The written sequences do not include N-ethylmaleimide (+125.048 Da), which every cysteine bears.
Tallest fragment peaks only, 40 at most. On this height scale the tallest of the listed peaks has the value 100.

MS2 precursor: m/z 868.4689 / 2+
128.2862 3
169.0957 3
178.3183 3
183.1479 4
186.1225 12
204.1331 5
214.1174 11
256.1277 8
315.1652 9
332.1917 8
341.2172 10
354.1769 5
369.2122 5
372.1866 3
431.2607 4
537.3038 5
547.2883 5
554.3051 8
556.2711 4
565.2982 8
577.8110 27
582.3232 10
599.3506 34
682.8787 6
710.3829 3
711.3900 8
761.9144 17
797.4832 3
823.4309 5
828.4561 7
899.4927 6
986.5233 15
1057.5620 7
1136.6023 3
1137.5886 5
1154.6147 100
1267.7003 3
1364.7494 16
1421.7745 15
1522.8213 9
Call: NVTGPLPASATQPAVQGK (99%)
PTMs: none
Elemental formula: C75H126N22O25
Calculated mass: 1734.9264 Da
Mass error: -1.8 ppm
Explained intensity: 91%
Bonds covered: 13 of 17
Termini: one end was not made by the enzyme
Residues whose order the peaks leave open: N1-V2, T11-Q12, P13-A14, G17-K18
Marked peaks:
  204.1331 y2
  332.1917 y3
  431.2607 y4
  599.3506 y6
  828.4561 y8
  899.4927 y9
  986.5233 y10
  1057.5620 y11
  1154.6147 y12
  577.8110 y12²⁺
  1267.7003 y13
  1364.7494 y14
  682.8787 y14²⁺
  1421.7745 y15
  711.3900 y15²⁺
  1522.8213 y16
  761.9144 y16²⁺
  214.1174 b2
  315.1652 b3
  372.1866 b4
  582.3232 b6
  1137.5886 b12
  710.3829 y7-NH3
  1136.6023 y12-H2O
  354.1769 b4-H2O
  565.2982 b6-NH3
  186.1225 a2
  169.0957 PA internal
  256.1277 TGP internal
  369.2122 TGPL internal
  537.3038 PLPASA internal
  556.2711 PASATQ internal

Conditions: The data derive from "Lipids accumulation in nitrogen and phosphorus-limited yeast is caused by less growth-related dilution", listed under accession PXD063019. The study covers Yarrowia lipolytica and Rhodotorula toruloides. Conditions of this sample: strain: IFO0880; material: cells; method: label-free data-dependent acquisition, Orbitrap Fusion Lumos. Proteolysis was carried out with trypsin. MS/MS fragmentation: HCD.